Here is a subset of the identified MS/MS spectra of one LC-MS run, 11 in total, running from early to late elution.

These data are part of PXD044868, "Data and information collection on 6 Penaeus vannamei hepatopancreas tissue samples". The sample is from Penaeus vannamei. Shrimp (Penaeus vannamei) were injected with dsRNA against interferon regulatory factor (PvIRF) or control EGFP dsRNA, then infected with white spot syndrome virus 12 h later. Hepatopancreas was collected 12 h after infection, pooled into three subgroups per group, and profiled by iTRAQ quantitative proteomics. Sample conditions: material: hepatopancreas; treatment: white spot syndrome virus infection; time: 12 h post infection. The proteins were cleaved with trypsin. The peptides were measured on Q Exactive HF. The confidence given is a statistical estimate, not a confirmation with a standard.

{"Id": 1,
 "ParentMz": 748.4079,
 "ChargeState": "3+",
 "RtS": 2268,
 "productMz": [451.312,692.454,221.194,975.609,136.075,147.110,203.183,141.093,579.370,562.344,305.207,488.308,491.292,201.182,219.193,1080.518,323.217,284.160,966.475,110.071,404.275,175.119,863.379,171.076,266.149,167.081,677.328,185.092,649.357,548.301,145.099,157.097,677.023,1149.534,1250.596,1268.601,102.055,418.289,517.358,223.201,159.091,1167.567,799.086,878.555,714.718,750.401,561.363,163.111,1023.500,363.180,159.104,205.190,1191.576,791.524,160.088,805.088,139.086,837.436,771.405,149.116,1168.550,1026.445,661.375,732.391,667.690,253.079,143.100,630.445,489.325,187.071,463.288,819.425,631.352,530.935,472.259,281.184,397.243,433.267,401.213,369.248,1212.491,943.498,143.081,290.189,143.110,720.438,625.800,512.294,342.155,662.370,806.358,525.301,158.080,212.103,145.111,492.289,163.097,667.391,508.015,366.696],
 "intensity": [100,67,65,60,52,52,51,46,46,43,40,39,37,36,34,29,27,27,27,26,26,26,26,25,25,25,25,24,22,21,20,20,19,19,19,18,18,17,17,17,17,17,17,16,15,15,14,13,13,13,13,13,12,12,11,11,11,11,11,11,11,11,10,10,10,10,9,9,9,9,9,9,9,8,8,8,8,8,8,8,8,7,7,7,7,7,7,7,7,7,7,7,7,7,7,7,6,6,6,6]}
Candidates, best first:
* (itraq8)-WGTTSEGGSTPSVLQK(itraq8) - very high, 99%
Calculated monoisotopic mass: 2242.2055 Da
Measured neutral mass: 2242.202 Da
Specificity: one end was not made by the enzyme
Order not fixed by the main ion series: G2-T3, S9-T10
Marked peaks: 102.055 is E immonium | 159.091 is W immonium | 266.149 is internal PSV-18 | 284.160 is internal PSV | 290.189 is y2^2 | 397.243 is internal PSVL | 451.312 is y1 | 463.288 is a1 | 488.308 is y6^2 | 491.292 is b1 | 525.301 is internal PSVLQ | 561.363 is y2-18 | 562.344 is y2-17 | 579.370 is y2 | 631.352 is b3-18 | 649.357 is b3 | 692.454 is y3 | 732.391 is b4-18 | 750.401 is b4 | 791.524 is y4 | 819.425 is b5-18 | 837.436 is b5 | 878.555 is y5 | 966.475 is b6 | 975.609 is y6 | 1023.500 is b7 | 1080.518 is b8 | 1149.534 is b9-18 | 1250.596 is b10-18 | 1268.601 is b10

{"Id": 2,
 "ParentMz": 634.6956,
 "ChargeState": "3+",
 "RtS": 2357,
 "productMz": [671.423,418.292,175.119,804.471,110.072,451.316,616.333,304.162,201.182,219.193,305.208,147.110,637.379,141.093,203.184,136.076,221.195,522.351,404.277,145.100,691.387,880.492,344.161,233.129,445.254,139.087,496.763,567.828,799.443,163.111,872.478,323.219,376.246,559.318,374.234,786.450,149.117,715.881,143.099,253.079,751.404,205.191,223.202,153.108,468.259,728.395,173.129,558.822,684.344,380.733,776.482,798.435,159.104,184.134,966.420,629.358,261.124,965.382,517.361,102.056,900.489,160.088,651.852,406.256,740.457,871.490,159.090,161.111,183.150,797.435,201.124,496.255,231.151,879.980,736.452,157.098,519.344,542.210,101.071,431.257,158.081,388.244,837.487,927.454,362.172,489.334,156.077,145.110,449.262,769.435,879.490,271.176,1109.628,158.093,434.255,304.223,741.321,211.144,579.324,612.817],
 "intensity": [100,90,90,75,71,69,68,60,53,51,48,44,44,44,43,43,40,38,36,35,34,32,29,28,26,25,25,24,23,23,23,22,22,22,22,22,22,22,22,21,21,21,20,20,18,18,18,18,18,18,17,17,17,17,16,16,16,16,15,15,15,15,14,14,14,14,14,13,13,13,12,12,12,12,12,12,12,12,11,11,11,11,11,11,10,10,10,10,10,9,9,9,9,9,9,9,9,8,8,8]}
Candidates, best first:
* (itraq8)-AIRDEINN(deam)AQALIR - very high, 99%
Calculated monoisotopic mass: 1901.0637 Da
Taxon: Penaeus vannamei
Measured neutral mass: 1901.065 Da
Order not fixed by the main ion series: none
Marked peaks: 101.071 is Q immonium | 102.056 is E immonium | 158.093 is y1-17 | 175.119 is y1 | 271.176 is y2-17 | 323.219 is b3^2 | 376.246 is b1 | 380.733 is b4^2 | 445.254 is b5^2 | 489.334 is b2 | 558.822 is b7^2 | 616.333 is b8^2 | 651.852 is b9^2 | 671.423 is y6 | 715.881 is b10^2 | 751.404 is b11^2 | 769.435 is y7-17 | 786.450 is y7 | 799.443 is b12-17^2 | 871.490 is b5-18 | 872.478 is b5-17 | 900.489 is y8

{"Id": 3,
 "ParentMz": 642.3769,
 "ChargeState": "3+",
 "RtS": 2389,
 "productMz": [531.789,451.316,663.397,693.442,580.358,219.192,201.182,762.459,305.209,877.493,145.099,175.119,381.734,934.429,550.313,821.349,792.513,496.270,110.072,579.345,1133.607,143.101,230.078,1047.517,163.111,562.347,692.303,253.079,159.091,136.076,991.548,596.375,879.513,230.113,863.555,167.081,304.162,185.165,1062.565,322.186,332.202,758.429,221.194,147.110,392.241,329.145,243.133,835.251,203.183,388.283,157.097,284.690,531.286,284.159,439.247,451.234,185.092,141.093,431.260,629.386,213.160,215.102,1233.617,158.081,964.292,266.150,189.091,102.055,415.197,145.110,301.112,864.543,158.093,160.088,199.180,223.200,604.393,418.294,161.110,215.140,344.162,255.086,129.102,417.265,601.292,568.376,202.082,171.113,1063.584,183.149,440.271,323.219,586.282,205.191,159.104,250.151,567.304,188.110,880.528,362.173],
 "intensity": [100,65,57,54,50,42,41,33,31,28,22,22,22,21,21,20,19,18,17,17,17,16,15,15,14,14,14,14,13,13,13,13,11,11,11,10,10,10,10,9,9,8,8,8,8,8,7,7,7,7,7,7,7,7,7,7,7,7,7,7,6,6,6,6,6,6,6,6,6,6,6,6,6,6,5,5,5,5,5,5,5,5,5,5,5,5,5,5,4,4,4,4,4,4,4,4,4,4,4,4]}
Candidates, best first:
* (itraq8)-SSALVDNAAVLEK(itraq8) - very high, 99%
Calculated monoisotopic mass: 1924.1091 Da
Taxon: Penaeus vannamei
Measured neutral mass: 1924.109 Da
Specificity: one end was not made by the enzyme
Order not fixed by the main ion series: S2-A3
Marked peaks: 102.055 is E immonium | 301.112 is internal DNA | 305.209 is tag ion | 329.145 is internal VDN | 392.241 is b1 | 451.316 is y1 | 550.313 is b3 | 562.347 is y2-18 | 580.358 is y2 | 663.397 is b4 | 693.442 is y3 | 758.429 is y12-18^2 | 762.459 is b5 | 792.513 is y4 | 863.555 is y5 | 877.493 is b6 | 991.548 is b7 | 1062.565 is b8 | 1133.607 is b9

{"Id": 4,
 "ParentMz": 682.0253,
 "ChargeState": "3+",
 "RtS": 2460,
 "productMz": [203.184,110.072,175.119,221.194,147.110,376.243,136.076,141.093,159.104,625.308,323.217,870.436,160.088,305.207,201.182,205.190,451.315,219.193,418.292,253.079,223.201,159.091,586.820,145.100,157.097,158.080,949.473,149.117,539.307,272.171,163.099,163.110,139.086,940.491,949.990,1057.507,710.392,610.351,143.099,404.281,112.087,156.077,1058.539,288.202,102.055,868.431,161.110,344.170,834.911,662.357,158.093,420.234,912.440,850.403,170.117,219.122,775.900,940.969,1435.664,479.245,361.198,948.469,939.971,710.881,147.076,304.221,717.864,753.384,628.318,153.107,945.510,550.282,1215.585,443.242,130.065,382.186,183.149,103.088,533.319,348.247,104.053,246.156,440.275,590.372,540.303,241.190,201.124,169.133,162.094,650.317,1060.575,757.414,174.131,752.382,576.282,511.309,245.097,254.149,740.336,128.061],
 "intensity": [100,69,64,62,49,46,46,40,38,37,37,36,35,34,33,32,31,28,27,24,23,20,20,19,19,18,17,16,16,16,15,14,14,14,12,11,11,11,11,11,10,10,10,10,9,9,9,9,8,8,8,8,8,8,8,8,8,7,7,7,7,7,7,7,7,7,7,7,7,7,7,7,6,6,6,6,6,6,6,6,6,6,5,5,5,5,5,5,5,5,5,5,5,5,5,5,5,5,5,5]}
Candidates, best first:
* (itraq8)-AYAFDK(itraq8)DTYWR - very high, 99%
Calculated monoisotopic mass: 2043.0675 Da
Taxon: Penaeus vannamei
Measured neutral mass: 2043.054 Da
Specificity: one end was not made by the enzyme
Order not fixed by the main ion series: T8-Y9
Marked peaks: 112.087 is R-17 immonium | 136.076 is Y immonium | 158.093 is y1-17 | 159.091 is W immonium | 175.119 is y1 | 344.170 is y2-17 | 361.198 is y2 | 376.243 is b1 | 511.309 is a2 | 539.307 is b2 | 586.820 is y6^2 | 610.351 is b3 | 625.308 is y4 | 710.392 is b7^2 | 717.864 is y8^2 | 740.336 is y5 | 753.384 is y9^2 | 757.414 is b4 | 834.911 is y10^2

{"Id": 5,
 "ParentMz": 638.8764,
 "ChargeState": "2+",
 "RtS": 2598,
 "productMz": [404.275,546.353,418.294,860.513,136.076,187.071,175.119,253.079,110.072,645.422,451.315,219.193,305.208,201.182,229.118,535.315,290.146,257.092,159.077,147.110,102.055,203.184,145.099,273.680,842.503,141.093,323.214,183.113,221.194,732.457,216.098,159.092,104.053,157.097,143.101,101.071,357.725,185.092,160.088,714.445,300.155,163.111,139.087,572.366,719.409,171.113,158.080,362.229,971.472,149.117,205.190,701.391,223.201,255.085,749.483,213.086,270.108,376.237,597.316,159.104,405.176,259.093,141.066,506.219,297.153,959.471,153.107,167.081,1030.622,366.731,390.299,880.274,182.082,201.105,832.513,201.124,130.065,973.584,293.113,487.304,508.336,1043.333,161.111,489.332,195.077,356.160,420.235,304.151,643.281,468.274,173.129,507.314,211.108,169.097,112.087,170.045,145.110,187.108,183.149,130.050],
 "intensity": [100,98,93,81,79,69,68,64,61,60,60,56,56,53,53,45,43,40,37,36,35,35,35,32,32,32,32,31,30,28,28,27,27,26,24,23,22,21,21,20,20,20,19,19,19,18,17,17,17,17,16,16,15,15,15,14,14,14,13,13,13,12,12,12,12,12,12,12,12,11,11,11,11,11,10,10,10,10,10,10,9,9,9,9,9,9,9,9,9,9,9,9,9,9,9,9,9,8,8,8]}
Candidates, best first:
* (itraq8)-IQVSQIGEV - very high, 99%
Calculated monoisotopic mass: 1275.7341 Da
Taxon: Penaeus vannamei
Measured neutral mass: 1275.738 Da
Specificity: one end was not made by the enzyme
Order not fixed by the main ion series: E8-V9
Marked peaks: 101.071 is Q immonium | 102.055 is E immonium | 229.118 is y2-18 | 304.151 is y3 | 390.299 is a1 | 418.294 is b1 | 546.353 is b2 | 645.422 is b3 | 714.445 is b4-18 | 732.457 is b4 | 832.513 is a5 | 842.503 is b5-18 | 860.513 is b5 | 973.584 is b6 | 1030.622 is b7

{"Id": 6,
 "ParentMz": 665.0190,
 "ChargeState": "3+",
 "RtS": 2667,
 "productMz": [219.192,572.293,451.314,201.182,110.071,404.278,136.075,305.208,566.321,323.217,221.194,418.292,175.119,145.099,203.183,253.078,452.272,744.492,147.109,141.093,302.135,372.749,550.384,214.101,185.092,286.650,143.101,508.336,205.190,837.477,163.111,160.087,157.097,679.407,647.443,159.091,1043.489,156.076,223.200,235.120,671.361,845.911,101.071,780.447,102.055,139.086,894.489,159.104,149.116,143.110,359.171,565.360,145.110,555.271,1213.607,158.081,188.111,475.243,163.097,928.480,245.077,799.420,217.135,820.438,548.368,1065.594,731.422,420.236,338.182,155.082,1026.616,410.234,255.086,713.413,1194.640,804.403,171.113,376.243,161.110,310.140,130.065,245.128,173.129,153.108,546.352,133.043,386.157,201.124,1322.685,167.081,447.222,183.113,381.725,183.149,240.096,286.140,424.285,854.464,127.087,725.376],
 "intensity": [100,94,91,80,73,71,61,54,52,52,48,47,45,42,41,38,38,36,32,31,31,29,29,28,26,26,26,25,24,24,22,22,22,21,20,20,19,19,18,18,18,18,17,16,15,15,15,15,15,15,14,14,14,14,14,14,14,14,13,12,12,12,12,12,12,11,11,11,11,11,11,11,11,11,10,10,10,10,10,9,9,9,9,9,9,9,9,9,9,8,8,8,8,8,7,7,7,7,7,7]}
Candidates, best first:
* (itraq8)-FNLTGLN(deam)EQVPHYR - very high, 98%
Calculated monoisotopic mass: 1992.0372 Da
Measured neutral mass: 1992.035 Da
Order not fixed by the main ion series: F1-N2
Marked peaks: 101.071 is Q immonium | 102.055 is E immonium | 110.071 is H immonium | 136.075 is Y immonium | 175.119 is y1 | 286.140 is internal GLN(deam) | 286.650 is y4^2 | 338.182 is y2 | 424.285 is a1 | 475.243 is y3 | 555.271 is y4-17 | 566.321 is b2 | 572.293 is y4 | 671.361 is y5 | 679.407 is b3 | 799.420 is y6 | 837.477 is b5 | 1043.489 is y8 | 1065.594 is b7 | 1194.640 is b8 | 1213.607 is y10 | 1322.685 is b9

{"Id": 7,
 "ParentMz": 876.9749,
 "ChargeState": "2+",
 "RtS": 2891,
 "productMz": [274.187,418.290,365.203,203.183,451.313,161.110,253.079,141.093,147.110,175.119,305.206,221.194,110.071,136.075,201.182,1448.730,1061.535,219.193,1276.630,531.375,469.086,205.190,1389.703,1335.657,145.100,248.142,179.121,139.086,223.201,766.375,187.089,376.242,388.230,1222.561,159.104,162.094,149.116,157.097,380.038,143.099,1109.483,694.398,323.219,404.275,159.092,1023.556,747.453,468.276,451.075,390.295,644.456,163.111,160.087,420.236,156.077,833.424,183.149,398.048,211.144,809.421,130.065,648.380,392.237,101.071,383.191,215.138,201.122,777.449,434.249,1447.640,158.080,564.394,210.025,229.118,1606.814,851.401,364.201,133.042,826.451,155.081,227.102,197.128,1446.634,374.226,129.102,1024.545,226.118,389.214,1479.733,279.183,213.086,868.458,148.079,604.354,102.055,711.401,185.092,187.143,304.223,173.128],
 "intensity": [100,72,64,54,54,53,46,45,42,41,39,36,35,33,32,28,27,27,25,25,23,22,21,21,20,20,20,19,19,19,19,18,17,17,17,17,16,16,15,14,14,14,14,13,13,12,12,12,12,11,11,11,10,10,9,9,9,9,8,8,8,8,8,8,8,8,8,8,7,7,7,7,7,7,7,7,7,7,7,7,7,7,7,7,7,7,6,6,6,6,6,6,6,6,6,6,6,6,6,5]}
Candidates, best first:
* (itraq8)-LLINNDFTEDVR - very high, 99%
Calculated monoisotopic mass: 1751.9361 Da
Taxon: Penaeus vannamei
Measured neutral mass: 1751.935 Da
Specificity: one end was not made by the enzyme
Order not fixed by the main ion series: N4-D6, F7-E9
Marked peaks: 102.055 is E immonium | 175.119 is y1 | 274.187 is y2 | 389.214 is y3 | 390.295 is a1 | 418.290 is b1 | 531.375 is b2 | 644.456 is b3 | 766.375 is y6 | 868.458 is parent-17^2 | 1109.483 is y9 | 1222.561 is y10 | 1335.657 is y11

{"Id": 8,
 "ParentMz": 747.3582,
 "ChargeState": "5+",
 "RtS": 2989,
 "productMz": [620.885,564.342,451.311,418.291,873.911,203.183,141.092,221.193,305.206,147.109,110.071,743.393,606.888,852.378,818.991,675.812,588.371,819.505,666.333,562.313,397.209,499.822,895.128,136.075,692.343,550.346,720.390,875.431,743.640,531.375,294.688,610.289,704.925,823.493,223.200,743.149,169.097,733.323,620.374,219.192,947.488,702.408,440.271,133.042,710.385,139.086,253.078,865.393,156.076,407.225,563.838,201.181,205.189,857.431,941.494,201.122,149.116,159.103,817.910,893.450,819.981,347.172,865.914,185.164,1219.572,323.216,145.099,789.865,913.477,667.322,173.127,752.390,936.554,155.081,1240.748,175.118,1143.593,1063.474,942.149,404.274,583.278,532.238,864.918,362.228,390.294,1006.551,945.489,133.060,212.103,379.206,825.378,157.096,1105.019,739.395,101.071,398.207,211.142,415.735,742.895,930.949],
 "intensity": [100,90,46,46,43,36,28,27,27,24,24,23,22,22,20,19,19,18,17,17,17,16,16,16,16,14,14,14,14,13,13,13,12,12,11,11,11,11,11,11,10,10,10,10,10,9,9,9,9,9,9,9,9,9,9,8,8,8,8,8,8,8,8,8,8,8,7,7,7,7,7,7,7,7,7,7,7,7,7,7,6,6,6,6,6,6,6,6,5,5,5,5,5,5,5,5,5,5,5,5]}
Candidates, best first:
* (itraq8)-GSQDC(cam)PGGYSLVGDQC(cam)LMFVNHLNLPHGEAR - high, 90%
Calculated monoisotopic mass: 3731.7550 Da
Measured neutral mass: 3731.755 Da
Specificity: one end was not made by the enzyme
Order not fixed by the main ion series: S2-D4, P6-G8, Y9-L17, F19-N21, N24-L25, P26-A30
Marked peaks: 101.071 is Q immonium | 110.071 is H immonium | 133.042 is C(cam) immonium | 136.075 is Y immonium | 175.118 is y1 | 362.228 is b1 | 666.333 is y6 | 692.343 is b4 | 743.393 is y13-18^2 | 752.390 is y13^2 | 817.910 is y14^2 | 852.378 is b5 | 875.431 is y8-18 | 893.450 is y8 | 1006.551 is y9 | 1063.474 is b8 | 1143.593 is y10

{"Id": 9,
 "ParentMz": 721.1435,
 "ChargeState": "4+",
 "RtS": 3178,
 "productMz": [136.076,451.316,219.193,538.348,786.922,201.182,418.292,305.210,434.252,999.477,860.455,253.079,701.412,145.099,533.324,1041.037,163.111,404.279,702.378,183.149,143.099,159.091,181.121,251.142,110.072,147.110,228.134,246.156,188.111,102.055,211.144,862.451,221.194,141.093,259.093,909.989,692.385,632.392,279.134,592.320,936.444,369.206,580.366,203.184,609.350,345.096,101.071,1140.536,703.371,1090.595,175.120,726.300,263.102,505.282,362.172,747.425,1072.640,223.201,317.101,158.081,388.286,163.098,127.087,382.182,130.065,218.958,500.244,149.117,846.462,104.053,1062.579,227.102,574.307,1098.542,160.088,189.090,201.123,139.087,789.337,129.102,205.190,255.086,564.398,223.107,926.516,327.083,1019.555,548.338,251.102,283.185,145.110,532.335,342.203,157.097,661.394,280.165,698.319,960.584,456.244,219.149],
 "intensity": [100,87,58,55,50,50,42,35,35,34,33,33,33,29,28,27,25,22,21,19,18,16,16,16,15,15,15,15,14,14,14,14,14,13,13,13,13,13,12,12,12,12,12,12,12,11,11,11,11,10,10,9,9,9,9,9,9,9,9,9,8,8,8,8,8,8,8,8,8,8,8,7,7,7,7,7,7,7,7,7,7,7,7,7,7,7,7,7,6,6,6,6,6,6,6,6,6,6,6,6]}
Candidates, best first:
* (itraq8)-EVVDDYDK(itraq8)FVFDVYSK(itraq8) via the M+1 peak - very high, 99%
Calculated monoisotopic mass: 2879.5361 Da
Taxon: Penaeus vannamei
Measured neutral mass: 2880.545 Da (M+1 peak)
Order not fixed by the main ion series: Y6-D7, F11-D12
Marked peaks: 102.055 is E immonium | 136.076 is Y immonium | 305.210 is tag ion | 342.203 is y3-18^2 | 362.172 is internal VFD | 434.252 is b1 | 451.316 is y1 | 533.324 is b2 | 538.348 is y2 | 632.392 is b3 | 701.412 is y3 | 747.425 is b4 | 786.922 is b8^2 | 860.455 is b9^2 | 862.451 is b5 | 909.989 is b10^2 | 1041.037 is b12^2 | 1062.579 is y6 | 1140.536 is b7

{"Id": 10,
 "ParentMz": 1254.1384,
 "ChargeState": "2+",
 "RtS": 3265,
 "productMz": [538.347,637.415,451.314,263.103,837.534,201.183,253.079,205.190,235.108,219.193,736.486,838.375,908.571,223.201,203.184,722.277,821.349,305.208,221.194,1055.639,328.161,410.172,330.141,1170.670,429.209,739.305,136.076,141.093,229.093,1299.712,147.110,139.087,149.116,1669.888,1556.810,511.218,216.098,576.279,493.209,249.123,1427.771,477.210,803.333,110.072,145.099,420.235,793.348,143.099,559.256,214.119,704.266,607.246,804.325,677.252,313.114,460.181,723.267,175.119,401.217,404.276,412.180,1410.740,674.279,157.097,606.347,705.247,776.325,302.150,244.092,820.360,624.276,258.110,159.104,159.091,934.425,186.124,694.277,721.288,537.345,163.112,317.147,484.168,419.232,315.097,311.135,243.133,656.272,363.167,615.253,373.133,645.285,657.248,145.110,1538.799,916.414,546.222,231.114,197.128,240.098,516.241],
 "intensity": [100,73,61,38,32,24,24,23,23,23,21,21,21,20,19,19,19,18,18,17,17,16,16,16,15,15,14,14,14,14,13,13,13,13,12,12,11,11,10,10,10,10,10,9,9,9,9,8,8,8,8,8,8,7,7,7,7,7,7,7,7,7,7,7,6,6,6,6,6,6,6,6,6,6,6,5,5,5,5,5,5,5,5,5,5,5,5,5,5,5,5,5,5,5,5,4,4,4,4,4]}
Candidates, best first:
* DFFTNNVLEQEDFATVVSK(itraq8) - very high, 99%
Calculated monoisotopic mass: 2506.2534 Da
Taxon: Penaeus vannamei
Measured neutral mass: 2506.262 Da
Order not fixed by the main ion series: D1-F2
Marked peaks: 186.124 is internal NV-28 | 214.119 is internal NV | 216.098 is internal TN | 229.093 is internal NN | 231.114 is internal FT-18 | 235.108 is a2 | 240.098 is internal EQ-18 | 243.133 is internal LE | 249.123 is internal FT | 258.110 is internal EQ | 263.103 is b2 | 328.161 is internal NNV | 330.141 is internal TNN | 363.167 is internal FTN | 373.133 is internal QED | 410.172 is b3 | 419.232 is internal FATV | 429.209 is internal TNNV | 451.314 is y1 | 477.210 is internal FTNN | 493.209 is b4-18 | 511.218 is b4 | 538.347 is y2 | 607.246 is b5-18 | 637.415 is y3 | 721.288 is b6-18 | 722.277 is b6-17 | 736.486 is y4 | 739.305 is b6 | 820.360 is b7-18 | 821.349 is b7-17 | 837.534 is y5 | 838.375 is b7 | 908.571 is y6 | 934.425 is b8-17 | 1055.639 is y7 | 1170.670 is y8 | 1299.712 is y9 | 1410.740 is y10-17 | 1427.771 is y10 | 1538.799 is y11-18 | 1556.810 is y11 | 1669.888 is y12

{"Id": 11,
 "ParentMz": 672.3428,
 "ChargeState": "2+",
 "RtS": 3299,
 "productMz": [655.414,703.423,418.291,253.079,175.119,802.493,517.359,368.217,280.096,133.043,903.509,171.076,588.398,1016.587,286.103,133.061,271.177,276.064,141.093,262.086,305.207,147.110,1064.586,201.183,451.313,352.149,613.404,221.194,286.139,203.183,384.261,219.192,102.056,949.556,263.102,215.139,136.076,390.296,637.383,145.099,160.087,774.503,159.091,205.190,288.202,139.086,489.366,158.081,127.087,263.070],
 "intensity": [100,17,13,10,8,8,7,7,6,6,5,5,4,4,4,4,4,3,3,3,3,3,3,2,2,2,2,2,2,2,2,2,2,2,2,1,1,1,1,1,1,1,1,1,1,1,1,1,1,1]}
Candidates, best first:
* (itraq8)-LVADVFDC(cam)T - very high, 99%
Calculated monoisotopic mass: 1342.6746 Da
Taxon: Penaeus vannamei
Measured neutral mass: 1342.671 Da
Specificity: one end was not made by the enzyme
Order not fixed by the main ion series: C8-T9
Marked peaks: 102.056 is y1-18 | 133.043 is C(cam) immonium | 262.086 is y2-18 | 280.096 is y2 | 286.139 is internal VAD | 390.296 is a1 | 418.291 is b1 | 489.366 is a2 | 517.359 is b2 | 588.398 is b3 | 703.423 is b4 | 802.493 is b5 | 949.556 is b6 | 1064.586 is b7